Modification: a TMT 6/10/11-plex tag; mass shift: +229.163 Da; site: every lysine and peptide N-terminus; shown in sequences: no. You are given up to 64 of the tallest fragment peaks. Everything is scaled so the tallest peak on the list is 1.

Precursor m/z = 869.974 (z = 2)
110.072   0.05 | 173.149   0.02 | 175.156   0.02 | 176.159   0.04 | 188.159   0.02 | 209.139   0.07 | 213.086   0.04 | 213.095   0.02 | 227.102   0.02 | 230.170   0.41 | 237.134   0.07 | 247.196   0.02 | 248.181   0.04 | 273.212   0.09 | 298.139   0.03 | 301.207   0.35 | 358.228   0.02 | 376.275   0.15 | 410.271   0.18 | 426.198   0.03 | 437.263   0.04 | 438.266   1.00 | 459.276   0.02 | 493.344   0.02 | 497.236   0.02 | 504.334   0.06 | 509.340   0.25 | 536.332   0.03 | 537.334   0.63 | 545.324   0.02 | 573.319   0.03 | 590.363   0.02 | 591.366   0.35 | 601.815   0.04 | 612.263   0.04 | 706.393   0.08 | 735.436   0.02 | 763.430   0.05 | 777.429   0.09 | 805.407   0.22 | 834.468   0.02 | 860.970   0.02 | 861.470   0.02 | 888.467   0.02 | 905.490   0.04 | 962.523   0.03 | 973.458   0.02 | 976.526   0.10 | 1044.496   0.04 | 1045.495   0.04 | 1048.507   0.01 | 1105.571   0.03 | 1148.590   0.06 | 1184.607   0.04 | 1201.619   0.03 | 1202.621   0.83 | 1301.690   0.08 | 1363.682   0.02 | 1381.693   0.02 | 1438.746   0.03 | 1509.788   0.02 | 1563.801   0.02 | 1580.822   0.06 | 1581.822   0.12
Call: AHVPEAQADSQK
Probability: 99%
Formula: C69[13C]8H125N19[15N]2O24
Matched intensity: 84%
Species: Equus caballus
Peaks accounted for:
m/z 438.27: b2
m/z 1202.62: y9
m/z 537.33: b3
m/z 230.17: intact tag
m/z 591.37: y3
m/z 301.21: b1
m/z 509.34: a3
m/z 410.27: a2
m/z 376.28: y1
m/z 976.53: y7
m/z 777.43: y5
m/z 273.21: a1
m/z 1301.69: y10
m/z 706.39: y4
m/z 209.14: HV-CO internal
m/z 237.13: HV internal
m/z 1148.59: b9
m/z 504.33: y2
m/z 763.43: b5
m/z 110.07: imm. H
m/z 905.49: y6
m/z 601.82: y9^2
m/z 1184.61: y9-H2O
m/z 612.26: PEAQAD internal
m/z 1105.57: y8
m/z 962.52: b7
m/z 1438.75: y11
m/z 426.20: PEAQ internal
m/z 298.14: PEA internal
m/z 861.47: precursor-NH3^2
m/z 227.10: PE internal
m/z 735.44: a5
m/z 834.47: b6
m/z 888.47: y6-NH3
m/z 1363.68: b11
m/z 497.24: PEAQA internal
m/z 860.97: precursor-H2O^2

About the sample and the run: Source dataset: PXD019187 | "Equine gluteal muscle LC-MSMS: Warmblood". Material from Equus caballus was analysed. Recorded for this sample: strain: Warmblood; material: gluteus medius muscle; mixed groups: myofibrillar myopathy and control horses in one TMT10 set; extract: RIPA buffer protein extract, tryptic peptides. The digest was prepared with trypsin. Analysis was carried out on Q Exactive HF.